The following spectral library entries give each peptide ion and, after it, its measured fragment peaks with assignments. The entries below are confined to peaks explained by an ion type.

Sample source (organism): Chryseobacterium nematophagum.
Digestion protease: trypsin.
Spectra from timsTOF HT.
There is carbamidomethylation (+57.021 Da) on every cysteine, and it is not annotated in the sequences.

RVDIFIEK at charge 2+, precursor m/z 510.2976
258.146 [4] "y2-H2O", 276.155 [6] "y2", 371.206 [8] "b3", 389.237 [3] "y3", 484.287 [16] "b4", 501.785 [2] "p-NH3++", 603.364 [10] "a5", 631.357 [65] "b5", 649.391 [6] "y5", 716.447 [16] "a6",
744.441 [20] "b6", 845.483 [12] "y7-H2O", 873.483 [23] "b7", 1019.590 [100] "p"
Confidence in the match: 98%

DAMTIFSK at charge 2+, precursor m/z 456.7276
234.145 [3] "y2", 318.112 [3] "b3", 346.180 [5] "int(MTI)", 381.214 [26] "y3", 390.209 [3] "y7-H2O++", 419.163 [4] "b4", 494.301 [28] "y4", 595.345 [87] "y5", 708.375 [20] "y6-H2O", 726.386 [100] "y6"
Confidence in the match: 99%

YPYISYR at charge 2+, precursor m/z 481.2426
233.131 [1] "a2", 261.124 [3] "b2", 321.151 [2] "y2-NH3", 408.191 [2] "y3-NH3", 425.215 [24] "y3", 521.267 [2] "y4-NH3", 538.301 [62] "y4", 624.302 [2] "b5", 701.360 [100] "y5", 780.407 [3] "y6-H2O",
798.414 [46] "y6"
Confidence in the match: 99%